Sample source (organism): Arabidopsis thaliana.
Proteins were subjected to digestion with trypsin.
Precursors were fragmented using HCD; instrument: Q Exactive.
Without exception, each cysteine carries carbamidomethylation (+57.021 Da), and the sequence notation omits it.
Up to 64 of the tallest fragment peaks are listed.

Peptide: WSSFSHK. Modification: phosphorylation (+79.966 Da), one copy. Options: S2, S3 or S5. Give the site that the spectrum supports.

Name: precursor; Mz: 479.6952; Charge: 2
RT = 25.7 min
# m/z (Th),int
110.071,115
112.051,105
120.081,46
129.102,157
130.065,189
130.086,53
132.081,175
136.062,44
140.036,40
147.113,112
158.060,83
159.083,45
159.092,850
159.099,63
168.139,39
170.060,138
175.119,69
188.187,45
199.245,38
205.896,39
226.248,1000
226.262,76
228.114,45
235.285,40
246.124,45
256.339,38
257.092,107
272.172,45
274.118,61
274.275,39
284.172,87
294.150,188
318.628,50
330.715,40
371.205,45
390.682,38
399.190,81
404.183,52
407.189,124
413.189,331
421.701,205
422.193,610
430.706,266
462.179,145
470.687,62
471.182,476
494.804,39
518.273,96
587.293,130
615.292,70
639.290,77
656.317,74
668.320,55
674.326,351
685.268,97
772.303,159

Site: S3. Peptide: WSS[Phospho]FSHK. The site that agrees with b2 at 274.118 and y5 at 685.268 is S3 and not S2. S3 accounts for y3 at 371.205 and y4 at 518.273, which S5 cannot do.

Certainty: very strong
Peak identities:
159.092 Imm-W
471.182 precursor-NH3++
674.326 y6-H3PO4
430.706 precursor-H3PO4++
294.150 y5-H3PO4++
772.303 y6
129.102 y1-H2O
587.293 y5-H3PO4
110.071 Imm-H
147.113 y1
685.268 y5
518.273 y4
284.172 y2
470.687 precursor-H2O++
274.118 b2
130.086 y1-NH3
120.081 Imm-F
371.205 y3
246.124 a2